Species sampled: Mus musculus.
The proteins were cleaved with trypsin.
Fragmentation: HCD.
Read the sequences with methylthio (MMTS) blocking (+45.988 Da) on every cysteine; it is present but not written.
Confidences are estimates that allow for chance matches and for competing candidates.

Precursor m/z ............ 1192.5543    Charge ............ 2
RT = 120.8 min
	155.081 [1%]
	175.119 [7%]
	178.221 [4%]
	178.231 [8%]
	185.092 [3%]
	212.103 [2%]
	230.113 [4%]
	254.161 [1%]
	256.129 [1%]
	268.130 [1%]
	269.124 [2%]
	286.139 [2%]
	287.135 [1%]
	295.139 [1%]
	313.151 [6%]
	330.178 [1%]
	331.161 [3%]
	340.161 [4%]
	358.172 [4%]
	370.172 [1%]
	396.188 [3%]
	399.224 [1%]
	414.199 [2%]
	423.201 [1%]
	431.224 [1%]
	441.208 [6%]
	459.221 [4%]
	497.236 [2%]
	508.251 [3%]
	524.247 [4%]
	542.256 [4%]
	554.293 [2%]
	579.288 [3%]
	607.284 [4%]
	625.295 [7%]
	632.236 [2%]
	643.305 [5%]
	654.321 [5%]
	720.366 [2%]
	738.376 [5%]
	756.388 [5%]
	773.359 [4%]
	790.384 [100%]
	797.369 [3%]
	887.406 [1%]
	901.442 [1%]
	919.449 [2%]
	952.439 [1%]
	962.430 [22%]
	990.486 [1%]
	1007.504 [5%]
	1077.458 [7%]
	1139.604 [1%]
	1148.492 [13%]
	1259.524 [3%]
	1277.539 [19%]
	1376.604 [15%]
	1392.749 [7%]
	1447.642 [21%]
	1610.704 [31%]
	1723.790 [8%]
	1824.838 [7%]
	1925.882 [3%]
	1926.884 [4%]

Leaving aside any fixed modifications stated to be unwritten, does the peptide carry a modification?
No reportable modification.

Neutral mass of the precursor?
A neutral mass of 2383.094 Da follows from (m/z − 1.00728) × 2.

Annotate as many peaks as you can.
175.119 y1 +R | 508.251 y4 +GFE | 579.288 y5 +A | 790.384 y7 +PN | 962.430 y9 +GD | 1077.458 y10 +D | 1148.492 y11 +A | 1277.539 y12 +E | 1376.604 y13 +V | 1447.642 y14 +A | 1610.704 y15 +Y | 1723.790 y16 +I | 1824.838 y17 +T | 1925.882 y18 +T | 230.113 b3 +GAT | 287.135 b4 +G | 358.172 b5 +A | 459.221 b6 +T | 773.359 y7-NH3 | 887.406 y8-H2O | 1259.524 y12-H2O | 212.103 b3-H2O | 269.124 b4-H2O | 340.161 b5-H2O | 441.208 b6-H2O | 542.256 b7-H2O | 643.305 b8-H2O | 756.388 b9-H2O | 919.449 b10-H2O | 990.486 b11-H2O | 330.178 a5 | 431.224 a6 | 331.161 internal TGAT | 1926.884 y18 M+1

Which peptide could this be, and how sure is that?
GATGATTTIYAVEADGDPNAGFER
Probability: 99%